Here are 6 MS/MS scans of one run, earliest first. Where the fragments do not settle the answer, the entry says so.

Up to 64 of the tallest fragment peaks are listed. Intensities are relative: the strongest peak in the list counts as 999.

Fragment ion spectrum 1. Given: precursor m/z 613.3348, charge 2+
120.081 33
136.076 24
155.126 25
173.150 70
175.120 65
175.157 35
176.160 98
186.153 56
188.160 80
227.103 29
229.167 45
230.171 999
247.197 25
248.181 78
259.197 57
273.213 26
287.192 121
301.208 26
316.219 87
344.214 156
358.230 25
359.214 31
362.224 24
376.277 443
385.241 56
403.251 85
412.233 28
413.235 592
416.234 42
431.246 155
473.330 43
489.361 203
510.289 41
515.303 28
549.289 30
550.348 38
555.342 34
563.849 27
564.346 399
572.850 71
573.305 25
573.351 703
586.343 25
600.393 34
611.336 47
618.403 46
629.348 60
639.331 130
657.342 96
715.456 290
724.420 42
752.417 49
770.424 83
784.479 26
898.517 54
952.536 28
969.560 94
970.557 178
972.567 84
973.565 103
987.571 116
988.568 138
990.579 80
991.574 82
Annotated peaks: 230.171: cleaved tag, 259.197: a(1), 287.192: b(1), 316.219: a(2), 344.214: b(2), 358.230: y(4)++, 376.277: y(1), 413.235: b(3)-H3PO4, 489.361: y(2), 510.289: b(4)-H3PO4, 564.346: precursor-H3PO4++, 600.393: y(3)-H2O, 618.403: y(3), 639.331: b(5)-H3PO4, 715.456: y(4), 752.417: b(6)-H3PO4, 784.479: y(5)-H3PO4
Call: (+229.16)-GGS(+79.97)PEIK(+229.16) (0.99)
Theoretical neutral mass: 1224.6521 Da | Error: +2.4 ppm | Observed mass: 1224.655 Da | Order not fixed by the main ion series: none

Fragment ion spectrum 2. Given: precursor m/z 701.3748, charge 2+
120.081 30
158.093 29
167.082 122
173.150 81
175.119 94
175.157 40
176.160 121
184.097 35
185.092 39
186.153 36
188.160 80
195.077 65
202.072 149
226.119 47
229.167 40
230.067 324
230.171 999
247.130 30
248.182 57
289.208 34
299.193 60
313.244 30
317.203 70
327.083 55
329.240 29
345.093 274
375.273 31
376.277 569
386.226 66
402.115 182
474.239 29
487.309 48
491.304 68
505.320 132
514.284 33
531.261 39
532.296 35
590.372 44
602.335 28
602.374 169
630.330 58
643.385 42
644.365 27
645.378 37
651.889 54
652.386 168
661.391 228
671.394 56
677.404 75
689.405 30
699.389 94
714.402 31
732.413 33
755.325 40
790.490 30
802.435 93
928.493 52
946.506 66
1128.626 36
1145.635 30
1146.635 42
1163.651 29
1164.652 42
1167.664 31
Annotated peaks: 230.171: cleaved tag, 289.208: a(1), 317.203: b(1), 376.277: y(1), 386.226: b(2)-H3PO4, 491.304: y(2), 514.284: b(4)-H3PO4, 590.372: y(3), 652.386: precursor-H3PO4++, 677.404: y(4), 714.402: b(6)-H3PO4, 790.490: y(5), 928.493: b(8)-H3PO4
Call: (+229.16)-SS(+79.97)GALSVDK(+229.16) (0.80); (+229.16)-S(+79.97)SGALSVDK(+229.16) (0.10); (+229.16)-SSGALS(+79.97)VDK(+229.16) (0.05)
The fragments leave the site open.
Observed mass: 1400.735 Da

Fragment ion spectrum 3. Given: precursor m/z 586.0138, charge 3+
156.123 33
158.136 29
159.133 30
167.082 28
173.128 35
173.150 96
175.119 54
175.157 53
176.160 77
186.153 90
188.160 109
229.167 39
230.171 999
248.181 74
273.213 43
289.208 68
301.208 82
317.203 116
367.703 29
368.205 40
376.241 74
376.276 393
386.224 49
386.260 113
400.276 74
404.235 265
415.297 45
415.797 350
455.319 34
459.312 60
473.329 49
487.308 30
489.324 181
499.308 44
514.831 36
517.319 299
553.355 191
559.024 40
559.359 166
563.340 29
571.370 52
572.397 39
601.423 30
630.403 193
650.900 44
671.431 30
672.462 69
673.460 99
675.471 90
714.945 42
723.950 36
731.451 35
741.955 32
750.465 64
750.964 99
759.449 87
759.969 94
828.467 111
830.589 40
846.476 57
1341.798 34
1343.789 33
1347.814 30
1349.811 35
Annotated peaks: 230.171: cleaved tag, 289.208: a(1), 317.203: b(1), 376.241: a(2), 376.276: y(1), 386.224: b(2)-H2O, 404.235: b(2), 415.797: y(3)++, 455.319: int(PK(+229.16)), 489.324: a(3), 499.308: b(3)-H2O, 514.831: y(5)-H3PO4++, 517.319: b(3), 553.355: precursor-H3PO4+++, 571.370: y(6)-H3PO4++, 630.403: b(4), 671.431: y(8)-H3PO4++, 731.451: a(5), 759.449: b(5), 828.467: b(6)-H3PO4, 830.589: y(3)
Call: (+229.16)-SSILES(+79.97)PK(+229.16)K(+229.16) (0.99)
Theoretical neutral mass: 1755.0152 Da | Error: +2.5 ppm | Observed mass: 1755.020 Da | Order not fixed by the main ion series: P7-K8

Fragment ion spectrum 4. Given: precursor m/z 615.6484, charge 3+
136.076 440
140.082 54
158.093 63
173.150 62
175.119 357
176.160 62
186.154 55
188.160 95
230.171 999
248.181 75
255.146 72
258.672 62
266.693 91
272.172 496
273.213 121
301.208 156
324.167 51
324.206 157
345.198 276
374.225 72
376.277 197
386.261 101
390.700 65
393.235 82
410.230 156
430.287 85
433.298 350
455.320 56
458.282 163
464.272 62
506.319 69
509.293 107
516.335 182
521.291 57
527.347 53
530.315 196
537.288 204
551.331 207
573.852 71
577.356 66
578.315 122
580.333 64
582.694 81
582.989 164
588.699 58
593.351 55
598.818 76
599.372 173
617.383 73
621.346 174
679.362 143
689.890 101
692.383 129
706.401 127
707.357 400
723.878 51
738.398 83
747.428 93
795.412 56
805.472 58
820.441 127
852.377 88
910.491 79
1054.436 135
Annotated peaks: 136.076: imm Y, 158.093: y(1)-NH3, 175.119: y(1), 230.171: cleaved tag, 255.146: y(2)-NH3, 272.172: y(2), 273.213: a(1), 301.208: b(1), 464.272: b(2), 521.291: b(3), 551.331: y(5)-H3PO4, 578.315: b(4), 582.989: precursor-H3PO4+++, 598.818: b(9)++, 679.362: a(5), 707.357: b(5), 723.878: y(13)-H3PO4++, 738.398: b(12)-H3PO4++, 820.441: b(6)
Call: (+229.16)-AYGGELYGRPLS(+79.97)PR (0.99)
Theoretical neutral mass: 1843.9185 Da | Error: +2.6 ppm | Observed mass: 1843.923 Da | Order not fixed by the main ion series: Y7-R9, P10-S12

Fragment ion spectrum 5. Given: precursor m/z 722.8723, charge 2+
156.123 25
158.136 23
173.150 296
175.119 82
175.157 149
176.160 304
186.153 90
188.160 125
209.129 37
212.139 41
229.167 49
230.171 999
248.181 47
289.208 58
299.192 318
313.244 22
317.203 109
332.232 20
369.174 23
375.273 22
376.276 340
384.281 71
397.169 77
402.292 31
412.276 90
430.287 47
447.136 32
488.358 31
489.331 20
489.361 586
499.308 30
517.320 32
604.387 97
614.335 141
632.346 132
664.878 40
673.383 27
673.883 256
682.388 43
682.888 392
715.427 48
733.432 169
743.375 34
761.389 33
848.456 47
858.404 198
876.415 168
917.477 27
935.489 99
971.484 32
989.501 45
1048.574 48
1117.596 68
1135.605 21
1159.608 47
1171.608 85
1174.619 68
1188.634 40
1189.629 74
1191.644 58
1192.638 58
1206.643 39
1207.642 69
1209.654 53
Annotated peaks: 230.171: cleaved tag, 369.174: a(1), 376.276: y(1), 397.169: b(1), 412.276: b(2)-H3PO4, 447.136: int(SDED), 489.361: y(2), 499.308: b(3)-H3PO4, 604.387: y(3), 614.335: b(4)-H3PO4, 673.883: precursor-H3PO4++, 715.427: y(4)-H2O, 733.432: y(4), 743.375: b(5)-H3PO4, 848.456: y(5), 858.404: b(6)-H3PO4, 917.477: y(6)-H2O, 935.489: y(6), 971.484: b(7)-H3PO4, 1048.574: y(7)
Call: (+229.16)-S(+79.97)LSDEDLK(+229.16) (0.98)
Theoretical neutral mass: 1443.7264 Da | Error: +2.5 ppm | Observed mass: 1443.730 Da | Order not fixed by the main ion series: none

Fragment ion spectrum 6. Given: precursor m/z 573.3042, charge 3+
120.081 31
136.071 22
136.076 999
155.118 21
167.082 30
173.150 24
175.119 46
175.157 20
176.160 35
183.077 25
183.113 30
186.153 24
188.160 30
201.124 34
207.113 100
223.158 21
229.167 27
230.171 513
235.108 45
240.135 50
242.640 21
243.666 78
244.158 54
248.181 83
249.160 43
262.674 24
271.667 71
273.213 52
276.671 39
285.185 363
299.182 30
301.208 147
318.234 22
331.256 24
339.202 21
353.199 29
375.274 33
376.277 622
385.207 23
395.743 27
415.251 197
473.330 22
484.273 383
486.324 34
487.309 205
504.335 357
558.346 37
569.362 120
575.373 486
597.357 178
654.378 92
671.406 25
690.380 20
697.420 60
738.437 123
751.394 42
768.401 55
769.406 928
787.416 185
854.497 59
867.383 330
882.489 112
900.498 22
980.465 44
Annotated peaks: 136.076: imm Y, 207.113: int(YA-CO), 230.171: cleaved tag, 235.108: int(YA), 244.158: y(2)-NH3++, 273.213: a(1), 301.208: b(1), 376.277: y(1), 415.251: b(2), 484.273: b(3)-H3PO4, 486.324: y(2)-H2O, 487.309: y(2)-NH3, 504.335: y(2), 558.346: y(3)-NH3, 575.373: y(3), 597.357: b(4)-H3PO4, 654.378: b(5)-H3PO4, 738.437: y(4), 769.406: b(6)-H3PO4, 867.383: b(6), 882.489: b(7)-H3PO4, 980.465: b(7)
Call: (+229.16)-ANS(+79.97)LGDLYAQK(+229.16) (0.99)
Theoretical neutral mass: 1716.8853 Da | Error: +3.2 ppm | Observed mass: 1716.891 Da | Order not fixed by the main ion series: S3-D6

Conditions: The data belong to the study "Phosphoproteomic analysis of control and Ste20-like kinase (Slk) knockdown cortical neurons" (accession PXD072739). Material from Mus musculus was analysed. The study asks which phosphorylation sites in mouse cortical neurons depend on the kinase SLK. Cultured neurons were transduced with control or shRNA against Slk lentivirus (5 replicates each), TMT10plex-labelled, combined, phospho-enriched and fractionated, so each run holds all conditions mixed. Proteolysis: trypsin. These are HCD spectra acquired on Q Exactive.